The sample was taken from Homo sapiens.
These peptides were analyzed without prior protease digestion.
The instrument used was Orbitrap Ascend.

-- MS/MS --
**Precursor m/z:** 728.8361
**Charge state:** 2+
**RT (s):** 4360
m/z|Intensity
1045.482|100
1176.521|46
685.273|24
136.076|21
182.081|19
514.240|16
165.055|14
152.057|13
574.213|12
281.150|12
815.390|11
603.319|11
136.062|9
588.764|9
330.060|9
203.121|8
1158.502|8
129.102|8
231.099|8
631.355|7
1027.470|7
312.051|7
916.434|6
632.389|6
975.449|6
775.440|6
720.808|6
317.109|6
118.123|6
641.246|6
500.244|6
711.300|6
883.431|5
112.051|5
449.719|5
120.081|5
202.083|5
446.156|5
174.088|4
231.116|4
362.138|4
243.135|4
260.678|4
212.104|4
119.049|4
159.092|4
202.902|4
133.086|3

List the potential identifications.
NSDEQKITEMVY - high, 99%

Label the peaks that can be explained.
1045.48	b9
1176.52	b10
685.27	b6-NH3
136.08	Y immonium
182.08	y1
514.24	b9-H2O 2+
574.21	b5
281.15	y2
815.39	b7
588.76	b10 2+
203.12	int(MV-CO)
1158.50	b10-H2O
231.10	int(TE)
1027.47	b9-H2O
916.43	b8
317.11	b3
449.72	b8-H2O 2+
202.08	b2
446.16	b4
174.09	a2
231.12	int(MV)
362.14	int(TEM)